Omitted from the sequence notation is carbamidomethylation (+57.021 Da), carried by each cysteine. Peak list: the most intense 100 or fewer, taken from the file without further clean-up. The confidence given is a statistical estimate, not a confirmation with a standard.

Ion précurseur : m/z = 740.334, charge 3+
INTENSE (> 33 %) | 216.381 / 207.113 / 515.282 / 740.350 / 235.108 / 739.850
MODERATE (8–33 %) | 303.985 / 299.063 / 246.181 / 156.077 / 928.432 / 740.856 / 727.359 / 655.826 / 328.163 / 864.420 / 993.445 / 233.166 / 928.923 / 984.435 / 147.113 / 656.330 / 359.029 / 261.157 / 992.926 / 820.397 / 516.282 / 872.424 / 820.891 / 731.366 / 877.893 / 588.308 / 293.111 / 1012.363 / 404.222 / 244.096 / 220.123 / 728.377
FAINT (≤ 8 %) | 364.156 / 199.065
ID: AYETDSNQEAFVHPDPGDVK [0.99]
PTMs: none | Chemical formula: C96H139N25O36 | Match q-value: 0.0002 | Protein: NAD-dependent malic enzyme, mitochondrial isoform X1 (me2, A0AC58JIG3) | Protein positions: 355-374
Marked peaks: 207.113 is a2 | 515.282 is y5 | 235.108 is b2 | 246.181 is y2 | 928.432 is y17++ | 727.359 is y7 | 655.826 is y12++ | 864.420 is y8 | 984.435 is y18-NH3++ | 147.113 is y1 | 656.330 is y12++ isotope | 820.397 is y15++ | 516.282 is y5 isotope | 820.891 is y15++ isotope | 877.893 is y16++ | 364.156 is b3

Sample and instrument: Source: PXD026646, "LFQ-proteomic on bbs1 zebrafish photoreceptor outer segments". The origin of the sample is Danio rerio. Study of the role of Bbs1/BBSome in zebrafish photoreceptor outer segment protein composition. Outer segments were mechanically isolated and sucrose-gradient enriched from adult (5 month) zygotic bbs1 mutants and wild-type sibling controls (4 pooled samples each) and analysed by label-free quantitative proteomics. Sample conditions: material: photoreceptor outer segments (retina); genotype: bbs1 knockout; time: adult, 5 months; extract: sucrose gradient enriched outer segments. Digestion: trypsin. MS/MS on Q Exactive HF, fragmentation by HCD.